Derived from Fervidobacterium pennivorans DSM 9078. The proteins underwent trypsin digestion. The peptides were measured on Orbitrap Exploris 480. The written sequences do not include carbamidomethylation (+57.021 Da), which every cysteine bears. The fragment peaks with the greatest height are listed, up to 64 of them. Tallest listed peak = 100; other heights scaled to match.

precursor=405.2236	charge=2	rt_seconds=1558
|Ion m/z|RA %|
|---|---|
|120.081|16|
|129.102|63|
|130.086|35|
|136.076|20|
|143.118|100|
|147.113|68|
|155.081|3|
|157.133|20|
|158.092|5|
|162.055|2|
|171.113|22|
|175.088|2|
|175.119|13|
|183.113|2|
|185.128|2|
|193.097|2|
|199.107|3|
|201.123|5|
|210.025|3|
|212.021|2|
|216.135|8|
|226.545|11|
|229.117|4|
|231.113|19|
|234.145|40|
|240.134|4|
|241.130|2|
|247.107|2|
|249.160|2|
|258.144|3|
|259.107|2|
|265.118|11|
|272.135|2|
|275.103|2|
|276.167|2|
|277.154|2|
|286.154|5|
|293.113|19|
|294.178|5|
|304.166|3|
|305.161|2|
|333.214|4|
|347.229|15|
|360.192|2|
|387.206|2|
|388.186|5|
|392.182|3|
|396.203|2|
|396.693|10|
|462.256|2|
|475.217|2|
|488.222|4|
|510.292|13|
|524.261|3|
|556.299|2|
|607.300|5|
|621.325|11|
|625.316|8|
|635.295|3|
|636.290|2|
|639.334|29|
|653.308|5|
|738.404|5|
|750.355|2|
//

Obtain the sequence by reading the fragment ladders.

A neutral mass of 808.433 Da follows from the precursor at m/z 405.2236 with charge 2+.

y series from the C-terminal end, starting value H2O + H+ (19.018):
y1 147.113: +128.095 = K
y2 234.145: +87.032 = S
y3 347.229: +113.084 = L/I
y4 510.292: +163.063 = Y
y5 639.334: +129.042 = E
y6 738.404: +99.070 = V
From: last y ion; to: whole peptide (MH+); difference: 71.04 = A

Peptide match AVEYLSK; calc. mass 808.433 Da. These steps cannot tell L from I.

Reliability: high, 99%
Peak labels:
m/z 147.113: y(1)
m/z 234.145: y(2)
m/z 347.229: y(3)
m/z 510.292: y(4)
m/z 639.334: y(5)
m/z 738.404: y(6)
m/z 171.113: b(2)
m/z 129.102: y(1)-18
m/z 130.086: y(1)-17
m/z 216.135: y(2)-18
m/z 621.325: y(5)-18
m/z 143.118: a(2)
m/z 183.113: internal LS-18
m/z 201.123: internal LS
m/z 229.117: internal VE
m/z 249.160: internal YL-28
m/z 265.118: internal EY-28
m/z 275.103: internal EY-18
m/z 277.154: internal YL
m/z 293.113: internal EY
m/z 392.182: internal VEY
m/z 136.076: imm(Y)